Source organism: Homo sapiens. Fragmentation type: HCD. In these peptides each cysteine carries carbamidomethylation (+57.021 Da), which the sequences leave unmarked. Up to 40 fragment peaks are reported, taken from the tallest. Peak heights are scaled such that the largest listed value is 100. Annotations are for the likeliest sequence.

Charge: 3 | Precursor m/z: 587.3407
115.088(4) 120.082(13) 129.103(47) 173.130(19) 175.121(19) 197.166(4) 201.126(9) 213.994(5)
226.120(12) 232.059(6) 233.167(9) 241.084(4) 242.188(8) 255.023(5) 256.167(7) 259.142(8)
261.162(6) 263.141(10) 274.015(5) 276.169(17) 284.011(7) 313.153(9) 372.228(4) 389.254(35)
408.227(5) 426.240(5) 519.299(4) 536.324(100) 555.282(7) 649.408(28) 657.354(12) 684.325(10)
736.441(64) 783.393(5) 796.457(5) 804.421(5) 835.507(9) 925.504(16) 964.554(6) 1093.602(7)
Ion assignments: {"y1": 175.121, "y2": 276.169, "y3": 389.254, "y4": 536.324, "y5": 649.408, "y6": 736.441, "y7": 835.507, "y8": 964.554, "y9": 1093.602, "b2": 242.188, "b7": 796.457, "b8": 925.504, "y2-NH3": 259.142, "y3-NH3": 372.228, "y4-NH3": 519.299, "SL-CO internal": 173.130, "SL internal": 201.126, "PQ internal": 226.120, "LF-CO internal": 233.167, "LF internal": 261.162, "PQS internal": 313.153, "PQSL internal": 426.240, "PQSLE internal": 555.282, "PQSLEE internal": 684.325, "Imm-F": 120.082}
Call: LKPQSLEEVSLFLTR [secure]
Modifications: none
Error: +7.0 ppm
Protein: Pleckstrin homology domain-containing family S member 1 (PLEKHS1, Q5SXH7)
Location: 370-384
Taxon: Homo sapiens